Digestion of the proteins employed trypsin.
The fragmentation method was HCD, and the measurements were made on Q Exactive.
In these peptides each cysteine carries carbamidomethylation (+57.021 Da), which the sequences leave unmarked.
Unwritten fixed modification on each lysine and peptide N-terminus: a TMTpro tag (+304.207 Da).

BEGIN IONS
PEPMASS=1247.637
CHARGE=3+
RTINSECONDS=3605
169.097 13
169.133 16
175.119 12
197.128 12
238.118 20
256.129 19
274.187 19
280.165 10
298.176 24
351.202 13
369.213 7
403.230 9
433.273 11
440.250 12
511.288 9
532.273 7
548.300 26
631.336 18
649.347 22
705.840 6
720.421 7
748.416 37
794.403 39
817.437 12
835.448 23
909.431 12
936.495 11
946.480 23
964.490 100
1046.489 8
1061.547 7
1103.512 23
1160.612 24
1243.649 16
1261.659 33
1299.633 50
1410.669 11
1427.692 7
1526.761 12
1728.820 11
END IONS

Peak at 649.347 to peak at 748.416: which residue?
Observed 99.069, residue mass 99.068, matched to valine (V).

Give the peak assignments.
y1 = 175.119 | y2 = 274.187 | y3 = 403.230 | y4 = 532.273 | y5 = 631.336 | y6 = 794.403 | y7 = 909.431 | y8 = 1046.489 | y9 = 1103.512 | y11 = 1299.633 | y12 = 1427.692 | y13 = 1526.761 | y15 = 1728.820 | b1 = 433.273 | b2 = 548.300 | b3 = 649.347 | b4 = 748.416 | b5 = 835.448 | b6 = 964.490 | b7 = 1061.547 | b8 = 1160.612 | b9 = 1261.659 | y12-NH3 = 1410.669 | y12-NH3 2+ = 705.840 | b5-H2O = 817.437 | b6-H2O = 946.480 | b9-H2O = 1243.649 | a4 = 720.421 | a6 = 936.495 | internal PA = 169.097 | internal PV-CO = 169.133 | internal PV = 197.128 | internal PAS-H2O = 238.118 | internal PAS = 256.129 | internal PVT-H2O = 280.165 | internal PVT = 298.176 | internal VTPA = 369.213 | internal PASLA = 440.250 | internal PASLAA = 511.288

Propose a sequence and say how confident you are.
QDTVSEPVTPASLAALQSDVQPVGHDYVEEVR
Match probability: 0.99

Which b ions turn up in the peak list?
b1, b2, b3, b4, b5, b6, b7, b8 and b9.

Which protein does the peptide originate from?
Zinc finger RNA-binding protein (ZFR, Q96KR1), residues 542 to 573.

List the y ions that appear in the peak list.
y1, y2, y3, y4, y5, y6, y7, y8, y9, y11, y12, y13 and y15.